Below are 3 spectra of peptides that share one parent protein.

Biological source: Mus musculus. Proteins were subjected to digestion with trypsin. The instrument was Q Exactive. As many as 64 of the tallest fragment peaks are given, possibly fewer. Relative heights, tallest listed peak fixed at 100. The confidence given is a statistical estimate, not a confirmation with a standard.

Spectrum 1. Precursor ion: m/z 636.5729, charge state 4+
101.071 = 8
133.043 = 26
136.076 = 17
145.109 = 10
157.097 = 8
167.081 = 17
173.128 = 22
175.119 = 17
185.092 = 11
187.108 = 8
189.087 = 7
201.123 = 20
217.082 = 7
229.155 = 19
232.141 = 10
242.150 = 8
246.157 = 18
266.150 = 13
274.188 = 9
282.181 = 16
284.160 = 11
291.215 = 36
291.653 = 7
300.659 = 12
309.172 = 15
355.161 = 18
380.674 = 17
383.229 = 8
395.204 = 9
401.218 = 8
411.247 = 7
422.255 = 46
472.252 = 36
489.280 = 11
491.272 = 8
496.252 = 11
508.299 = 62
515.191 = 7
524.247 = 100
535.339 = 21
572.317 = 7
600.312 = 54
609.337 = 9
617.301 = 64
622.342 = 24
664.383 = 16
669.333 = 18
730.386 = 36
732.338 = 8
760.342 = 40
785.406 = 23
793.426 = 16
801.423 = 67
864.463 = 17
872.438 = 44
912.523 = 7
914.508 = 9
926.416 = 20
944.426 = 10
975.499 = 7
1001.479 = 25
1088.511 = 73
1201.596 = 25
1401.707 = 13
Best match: [iTRAQ4plex]-TPEQC[Carbamidomethyl]PSVVSLLSESYNPHVR
Probability correct: 99%
Peak identities: 175.119 = y1 | 274.188 = y2 | 411.247 = y3 | 508.299 = y4 | 622.342 = y5 | 785.406 = y6 | 872.438 = y7 | 1001.479 = y8 | 1088.511 = y9 | 1201.596 = y10 | 1401.707 = y12 | 246.157 = b1 | 472.252 = b3 | 600.312 = b4 | 760.342 = b5 | 944.426 = b7 | 491.272 = y4-NH3 | 926.416 = b7-H2O | 572.317 = a4 | 266.150 = PSV-H2O internal | 284.160 = PSV internal | 355.161 = PEQ internal | 383.229 = PSVV internal | 515.191 = PEQC[Carbamidomethyl] internal | 101.071 = Q immonium | 133.043 = C(cam) immonium | 136.076 = Y immonium | 145.109 = intact tag

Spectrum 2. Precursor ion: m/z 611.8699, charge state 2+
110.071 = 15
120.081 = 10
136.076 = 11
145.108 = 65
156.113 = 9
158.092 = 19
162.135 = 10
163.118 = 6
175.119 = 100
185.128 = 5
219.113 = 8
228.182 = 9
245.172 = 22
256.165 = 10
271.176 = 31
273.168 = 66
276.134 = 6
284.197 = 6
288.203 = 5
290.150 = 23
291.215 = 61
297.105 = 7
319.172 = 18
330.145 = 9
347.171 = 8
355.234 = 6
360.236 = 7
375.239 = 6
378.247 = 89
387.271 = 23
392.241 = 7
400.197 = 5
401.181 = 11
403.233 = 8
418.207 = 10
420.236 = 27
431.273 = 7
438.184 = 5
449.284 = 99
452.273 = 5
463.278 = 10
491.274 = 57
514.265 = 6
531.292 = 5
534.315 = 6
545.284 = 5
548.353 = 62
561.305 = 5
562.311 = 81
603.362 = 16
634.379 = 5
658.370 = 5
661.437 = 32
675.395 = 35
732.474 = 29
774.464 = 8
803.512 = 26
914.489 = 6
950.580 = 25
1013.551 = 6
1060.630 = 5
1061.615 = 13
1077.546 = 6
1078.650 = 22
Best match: [iTRAQ4plex]-QFAALVASK[iTRAQ4plex]
Probability correct: 99%
Peak identities: 291.215 = y1 | 378.247 = y2 | 449.284 = y3 | 548.353 = y4 | 661.437 = y5 | 732.474 = y6 | 803.512 = y7 | 950.580 = y8 | 273.168 = b1 | 420.236 = b2 | 491.274 = b3 | 562.311 = b4 | 675.395 = b5 | 774.464 = b6 | 360.236 = y2-H2O | 431.273 = y3-H2O | 545.284 = b4-NH3 | 658.370 = b5-NH3 | 245.172 = a1 | 392.241 = a2 | 463.278 = a3 | 534.315 = a4 | 603.362 = parent-NH3 2+ | 185.128 = AL internal | 219.113 = FA internal | 256.165 = AAL internal | 284.197 = ALV internal | 290.150 = FAA internal | 355.234 = AALV internal | 403.233 = FAAL internal | 120.081 = F immonium | 145.108 = intact tag

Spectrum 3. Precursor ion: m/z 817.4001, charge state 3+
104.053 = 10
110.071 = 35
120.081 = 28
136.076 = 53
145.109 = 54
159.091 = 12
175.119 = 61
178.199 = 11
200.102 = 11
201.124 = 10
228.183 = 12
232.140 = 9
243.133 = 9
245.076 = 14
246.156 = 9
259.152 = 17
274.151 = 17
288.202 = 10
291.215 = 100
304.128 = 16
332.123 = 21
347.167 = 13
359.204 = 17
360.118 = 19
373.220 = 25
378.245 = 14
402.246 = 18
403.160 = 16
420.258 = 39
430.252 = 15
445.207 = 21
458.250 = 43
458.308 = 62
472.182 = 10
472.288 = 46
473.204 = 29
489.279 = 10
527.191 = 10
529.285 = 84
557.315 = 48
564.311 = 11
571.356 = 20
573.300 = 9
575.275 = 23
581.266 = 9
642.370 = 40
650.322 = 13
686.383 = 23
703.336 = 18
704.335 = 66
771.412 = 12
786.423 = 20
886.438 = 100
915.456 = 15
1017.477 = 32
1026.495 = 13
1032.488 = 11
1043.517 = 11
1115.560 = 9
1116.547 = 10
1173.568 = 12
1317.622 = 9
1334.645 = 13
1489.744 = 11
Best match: [iTRAQ4plex]-NAQAIEDMVGYAQETQHEK[iTRAQ4plex]
Probability correct: 99%
Peak identities: 291.215 = y1 | 420.258 = y2 | 557.315 = y3 | 786.423 = y5 | 915.456 = y6 | 1043.517 = y7 | 1334.645 = y10 | 259.152 = b1 | 458.250 = b3 | 529.285 = b4 | 642.370 = b5 | 771.412 = b6 | 886.438 = b7 | 1017.477 = b8 | 1116.547 = b9 | 1173.568 = b10 | 402.246 = y2-H2O | 1026.495 = y7-NH3 | 1317.622 = y10-NH3 | 430.252 = a3 | 200.102 = AQ internal | 243.133 = IE internal | 245.076 = ED internal | 104.053 = M immonium | 110.071 = H immonium | 136.076 = Y immonium | 145.109 = intact tag

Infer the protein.
26S proteasome non-ATPase regulatory subunit 1 (Psmd1, Q3TXS7).

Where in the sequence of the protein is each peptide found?
QFAALVASK (58-66), NAQAIEDMVGYAQETQHEK (525-543), TPEQCPSVVSLLSESYNPHVR (629-649).

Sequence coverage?
Of the 953 residues in the protein, the peptides cover 49, or 5%.